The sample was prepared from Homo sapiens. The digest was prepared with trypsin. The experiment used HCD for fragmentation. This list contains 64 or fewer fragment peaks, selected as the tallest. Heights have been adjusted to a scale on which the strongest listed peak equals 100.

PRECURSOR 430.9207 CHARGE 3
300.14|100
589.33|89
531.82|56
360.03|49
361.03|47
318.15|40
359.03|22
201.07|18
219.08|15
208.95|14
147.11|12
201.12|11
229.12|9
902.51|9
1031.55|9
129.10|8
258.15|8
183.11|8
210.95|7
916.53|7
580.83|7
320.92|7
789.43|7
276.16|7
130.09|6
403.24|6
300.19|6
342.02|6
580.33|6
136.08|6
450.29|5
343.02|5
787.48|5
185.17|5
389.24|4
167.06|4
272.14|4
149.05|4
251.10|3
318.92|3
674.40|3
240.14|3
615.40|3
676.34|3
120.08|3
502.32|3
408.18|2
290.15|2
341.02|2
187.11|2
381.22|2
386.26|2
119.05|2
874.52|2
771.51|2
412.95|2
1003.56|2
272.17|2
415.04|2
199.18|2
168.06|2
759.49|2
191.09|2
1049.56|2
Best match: LDYQRLLLEK, firm, 99%
Mods: none
Calculated monoisotopic mass: 1289.7343 Da
Precursor error: +4.6 ppm
Explained intensity: 38%
Organism: Homo sapiens
Measured neutral mass: 1289.740 Da
Labelled peaks:
300.14|100 = ?
589.33|89 = y9++
531.82|56 = y8++
360.03|49 = ?
361.03|47 = ?
318.15|40 = ?
359.03|22 = ?
201.07|18 = ?
219.08|15 = ?
208.95|14 = ?
147.11|12 = y1
201.12|11 = a2
229.12|9 = b2
902.51|9 = b7
1031.55|9 = ?
129.10|8 = y1-H2O
258.15|8 = y2-H2O
183.11|8 = ?
210.95|7 = ?
916.53|7 = ?
580.83|7 = y9-H2O++ isotope
320.92|7 = ?
789.43|7 = b6
276.16|7 = y2
130.09|6 = y1-NH3
403.24|6 = ?
300.19|6 = ?
342.02|6 = ?
580.33|6 = y9-H2O++
136.08|6 = immonium Y
450.29|5 = y7++
343.02|5 = ?
787.48|5 = ?
185.17|5 = ?
389.24|4 = y3
167.06|4 = ?
272.14|4 = ?
149.05|4 = ?
251.10|3 = ?
318.92|3 = ?
674.40|3 = ?
240.14|3 = ?
615.40|3 = ?
676.34|3 = b5
120.08|3 = ?
502.32|3 = y4
408.18|2 = ?
290.15|2 = ?
341.02|2 = ?
187.11|2 = ?
381.22|2 = ?
386.26|2 = y6++
119.05|2 = ?
874.52|2 = a7
771.51|2 = y6
412.95|2 = ?
1003.56|2 = ?
272.17|2 = ?
415.04|2 = ?
199.18|2 = ?
168.06|2 = ?
759.49|2 = ?
191.09|2 = ?
1049.56|2 = ?